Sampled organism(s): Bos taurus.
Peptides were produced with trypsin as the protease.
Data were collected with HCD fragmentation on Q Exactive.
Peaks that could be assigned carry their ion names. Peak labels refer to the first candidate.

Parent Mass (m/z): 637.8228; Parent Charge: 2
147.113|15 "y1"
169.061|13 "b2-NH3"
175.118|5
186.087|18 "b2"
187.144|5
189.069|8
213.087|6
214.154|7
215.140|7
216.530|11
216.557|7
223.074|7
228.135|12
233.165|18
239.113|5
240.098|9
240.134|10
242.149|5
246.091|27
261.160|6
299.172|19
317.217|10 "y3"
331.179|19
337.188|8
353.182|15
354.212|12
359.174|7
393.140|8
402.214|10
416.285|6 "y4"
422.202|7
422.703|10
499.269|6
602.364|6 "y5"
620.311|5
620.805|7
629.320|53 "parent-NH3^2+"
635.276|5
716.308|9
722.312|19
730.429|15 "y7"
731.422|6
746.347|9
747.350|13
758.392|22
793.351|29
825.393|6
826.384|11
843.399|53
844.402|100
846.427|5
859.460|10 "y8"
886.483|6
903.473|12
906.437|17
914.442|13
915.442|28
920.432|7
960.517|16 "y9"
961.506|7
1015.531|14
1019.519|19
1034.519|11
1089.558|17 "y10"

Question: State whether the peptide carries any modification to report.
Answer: None.

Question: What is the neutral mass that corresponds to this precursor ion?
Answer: 1273.631 Da [(m/z − 1.00728) × 2].

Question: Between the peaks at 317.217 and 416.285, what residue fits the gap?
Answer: The difference is 99.068, which corresponds to valine (V), residue mass 99.068.

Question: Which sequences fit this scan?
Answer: GQETEGAWVGLK - very strong, 99%